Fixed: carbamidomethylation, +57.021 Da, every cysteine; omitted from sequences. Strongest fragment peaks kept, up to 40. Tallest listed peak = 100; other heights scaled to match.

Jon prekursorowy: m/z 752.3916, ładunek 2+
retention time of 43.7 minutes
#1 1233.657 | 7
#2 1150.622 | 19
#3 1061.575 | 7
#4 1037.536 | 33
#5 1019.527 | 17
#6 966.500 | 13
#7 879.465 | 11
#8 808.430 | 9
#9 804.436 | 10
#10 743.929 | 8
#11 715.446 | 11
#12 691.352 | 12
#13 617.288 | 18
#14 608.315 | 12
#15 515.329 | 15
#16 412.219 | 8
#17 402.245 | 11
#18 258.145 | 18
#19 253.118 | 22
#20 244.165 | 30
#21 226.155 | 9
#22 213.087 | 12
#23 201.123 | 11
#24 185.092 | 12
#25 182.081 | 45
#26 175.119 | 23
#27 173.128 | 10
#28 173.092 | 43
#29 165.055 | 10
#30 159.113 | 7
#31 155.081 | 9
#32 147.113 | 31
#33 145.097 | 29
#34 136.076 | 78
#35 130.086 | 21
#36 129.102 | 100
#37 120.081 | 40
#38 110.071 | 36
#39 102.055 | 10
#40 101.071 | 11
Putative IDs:
#1 ATSGLLGAHASAITAY | confident
Explained intensity: 47% | Bonds covered: 8 of 15 | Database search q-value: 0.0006 | Termini: one end was not made by the enzyme | Order not shown by the fragments: A1-T2, S3-H9
Labelled peaks:
182.08  y1 +Y
253.12  y2 +A
173.09  b2 +AT
808.43  b9
879.47  b10 +A
966.50  b11 +S
1037.54  b12 +A
1150.62  b13 +I
155.08  b2-H2O
412.22  b5-H2O
1019.53  b12-H2O
1233.66  b14-H2O
145.10  a2
258.15  internal SGL
110.07  imm. H
136.08  imm. Y

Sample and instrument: The protease here was trypsin. The data come from Q Exactive HF-X.